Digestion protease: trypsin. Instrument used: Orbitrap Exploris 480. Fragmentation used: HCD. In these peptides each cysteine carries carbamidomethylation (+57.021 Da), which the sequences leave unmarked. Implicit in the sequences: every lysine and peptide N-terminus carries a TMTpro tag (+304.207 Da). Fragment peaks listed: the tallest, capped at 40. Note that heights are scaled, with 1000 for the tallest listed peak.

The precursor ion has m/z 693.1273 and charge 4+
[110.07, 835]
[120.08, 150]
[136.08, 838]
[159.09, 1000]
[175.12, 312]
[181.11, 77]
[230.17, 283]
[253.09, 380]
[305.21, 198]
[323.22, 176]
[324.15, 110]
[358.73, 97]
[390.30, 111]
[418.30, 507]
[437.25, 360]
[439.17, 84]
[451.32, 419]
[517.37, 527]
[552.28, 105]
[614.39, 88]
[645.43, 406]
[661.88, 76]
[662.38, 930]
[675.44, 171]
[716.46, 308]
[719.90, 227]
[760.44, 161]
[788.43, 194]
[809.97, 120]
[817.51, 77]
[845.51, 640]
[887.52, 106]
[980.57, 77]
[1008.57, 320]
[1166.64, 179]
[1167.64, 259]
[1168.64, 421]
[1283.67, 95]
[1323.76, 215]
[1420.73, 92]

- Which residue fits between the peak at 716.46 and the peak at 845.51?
  A gap of 129.05 fits glutamate (E), residue mass 129.04.

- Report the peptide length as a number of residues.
  Its length is 17 residues.

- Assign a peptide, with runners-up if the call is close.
  LVQAEYWHDPIKEDVYR [almost certain]

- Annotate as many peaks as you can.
  imm. H = 110.07 | imm. Y = 136.08 | imm. W = 159.09 | y1 = 175.12 | internal HD = 253.09 | whole tag = 305.21 | internal WH = 324.15 | a1 = 390.30 | b1 = 418.30 | y3 = 437.25 | internal WHD = 439.17 | b2 = 517.37 | y4 = 552.28 | b3 = 645.43 | y8++ = 662.38 | internal IKE = 675.44 | b4 = 716.46 | y9++ = 719.90 | y10++ = 788.43 | a5 = 817.51 | b5 = 845.51 | internal PIKED = 887.52 | a6 = 980.57 | b6 = 1008.57 | y8 = 1323.76